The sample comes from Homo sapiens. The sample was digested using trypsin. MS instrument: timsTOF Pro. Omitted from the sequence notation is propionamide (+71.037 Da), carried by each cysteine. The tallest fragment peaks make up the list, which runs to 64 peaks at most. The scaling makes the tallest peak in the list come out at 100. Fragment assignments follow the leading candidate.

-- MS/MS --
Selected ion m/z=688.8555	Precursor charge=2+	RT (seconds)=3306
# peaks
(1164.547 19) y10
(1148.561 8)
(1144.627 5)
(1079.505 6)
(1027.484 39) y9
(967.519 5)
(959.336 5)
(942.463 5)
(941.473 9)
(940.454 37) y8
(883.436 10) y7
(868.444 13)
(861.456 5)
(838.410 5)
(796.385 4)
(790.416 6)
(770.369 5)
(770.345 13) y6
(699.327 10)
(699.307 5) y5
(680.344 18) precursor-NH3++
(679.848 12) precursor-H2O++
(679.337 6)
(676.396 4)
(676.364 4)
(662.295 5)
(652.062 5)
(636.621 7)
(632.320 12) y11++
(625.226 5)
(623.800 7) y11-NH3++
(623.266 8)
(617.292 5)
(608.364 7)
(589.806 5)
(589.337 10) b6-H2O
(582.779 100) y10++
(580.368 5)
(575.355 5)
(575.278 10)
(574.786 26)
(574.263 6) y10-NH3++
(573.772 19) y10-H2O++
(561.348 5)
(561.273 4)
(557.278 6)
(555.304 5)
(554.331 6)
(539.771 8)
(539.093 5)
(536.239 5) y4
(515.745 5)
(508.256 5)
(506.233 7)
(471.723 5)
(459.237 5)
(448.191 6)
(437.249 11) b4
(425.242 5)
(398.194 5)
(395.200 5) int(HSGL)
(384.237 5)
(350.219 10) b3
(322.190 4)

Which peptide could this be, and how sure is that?
1) IVHSGLAYTMER	0.99

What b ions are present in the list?
b3 and b4.

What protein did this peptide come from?
Glutamate dehydrogenase 1, mitochondrial (GLUD1, P00367), residues 505 to 516.

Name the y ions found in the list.
y4, y5, y6, y7, y8, y9, y10 and y11.

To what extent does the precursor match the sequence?
That is an error of +3.4 ppm, since the calculated m/z is 688.8532.